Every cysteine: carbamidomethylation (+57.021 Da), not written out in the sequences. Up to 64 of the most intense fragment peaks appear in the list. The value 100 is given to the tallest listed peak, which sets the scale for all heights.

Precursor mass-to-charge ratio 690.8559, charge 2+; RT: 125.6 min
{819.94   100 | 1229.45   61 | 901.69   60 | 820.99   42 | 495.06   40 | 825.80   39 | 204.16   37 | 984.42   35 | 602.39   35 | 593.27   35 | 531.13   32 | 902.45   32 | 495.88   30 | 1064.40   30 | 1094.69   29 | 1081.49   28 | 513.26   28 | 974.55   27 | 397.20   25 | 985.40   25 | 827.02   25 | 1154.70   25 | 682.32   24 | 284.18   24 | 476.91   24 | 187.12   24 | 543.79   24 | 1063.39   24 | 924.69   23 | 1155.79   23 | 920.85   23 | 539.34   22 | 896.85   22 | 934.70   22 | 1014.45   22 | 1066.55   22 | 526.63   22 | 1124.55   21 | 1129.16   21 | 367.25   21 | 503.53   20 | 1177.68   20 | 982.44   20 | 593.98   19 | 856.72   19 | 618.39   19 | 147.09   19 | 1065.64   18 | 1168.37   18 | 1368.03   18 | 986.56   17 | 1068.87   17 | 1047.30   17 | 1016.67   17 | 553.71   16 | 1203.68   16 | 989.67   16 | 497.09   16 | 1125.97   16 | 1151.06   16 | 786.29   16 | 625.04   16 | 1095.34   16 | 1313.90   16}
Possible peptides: {"LLGLPEDYLYGQ": 0.99}
Modified residues: none
Monoisotopic mass: 1379.6973 Da
Error: -0.0 ppm
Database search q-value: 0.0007
Source protein: DNA topoisomerase 2-alpha (TOP2A, P11388)
Cleavage: one end was not made by the enzyme
Fragment ions:
{819.94   100 = unassigned | 1229.45   61 = unassigned | 901.69   60 = b8 | 820.99   42 = unassigned | 495.06   40 = unassigned | 825.80   39 = unassigned | 204.16   37 = y2 | 984.42   35 = y8 | 602.39   35 = unassigned | 593.27   35 = unassigned | 531.13   32 = unassigned | 902.45   32 = unassigned | 495.88   30 = unassigned | 1064.40   30 = unassigned | 1094.69   29 = unassigned | 1081.49   28 = unassigned | 513.26   28 = unassigned | 974.55   27 = unassigned | 397.20   25 = b4 | 985.40   25 = y8 isotope | 827.02   25 = unassigned | 1154.70   25 = y10 | 682.32   24 = unassigned | 284.18   24 = b3 | 476.91   24 = unassigned | 187.12   24 = y2-NH3 | 543.79   24 = unassigned | 1063.39   24 = unassigned | 924.69   23 = unassigned | 1155.79   23 = y10 isotope | 920.85   23 = unassigned | 539.34   22 = unassigned | 896.85   22 = unassigned | 934.70   22 = unassigned | 1014.45   22 = b9 | 1066.55   22 = unassigned | 526.63   22 = unassigned | 1124.55   21 = unassigned | 1129.16   21 = unassigned | 367.25   21 = y3 | 503.53   20 = unassigned | 1177.68   20 = b10 | 982.44   20 = unassigned | 593.98   19 = unassigned | 856.72   19 = unassigned | 618.39   19 = unassigned | 147.09   19 = y1 | 1065.64   18 = unassigned | 1168.37   18 = unassigned | 1368.03   18 = unassigned | 986.56   17 = unassigned | 1068.87   17 = unassigned | 1047.30   17 = unassigned | 1016.67   17 = unassigned | 553.71   16 = unassigned | 1203.68   16 = unassigned | 989.67   16 = unassigned | 497.09   16 = unassigned | 1125.97   16 = unassigned | 1151.06   16 = unassigned | 786.29   16 = unassigned | 625.04   16 = unassigned | 1095.34   16 = unassigned | 1313.90   16 = unassigned}

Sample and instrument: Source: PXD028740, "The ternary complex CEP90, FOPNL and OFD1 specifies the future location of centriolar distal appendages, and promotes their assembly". Species: Homo sapiens. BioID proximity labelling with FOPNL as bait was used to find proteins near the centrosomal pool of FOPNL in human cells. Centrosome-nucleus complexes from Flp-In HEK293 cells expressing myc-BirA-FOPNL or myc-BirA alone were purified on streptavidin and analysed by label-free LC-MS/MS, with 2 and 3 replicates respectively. The sample: strain: HEK293 Flp-In T-REx; material: centrosome-nucleus complexes; extract: streptavidin pull-down (BioID). For digestion, trypsin was used. Measured on Orbitrap Fusion (CID). Fragment m/z values are accurate only to about 0.5.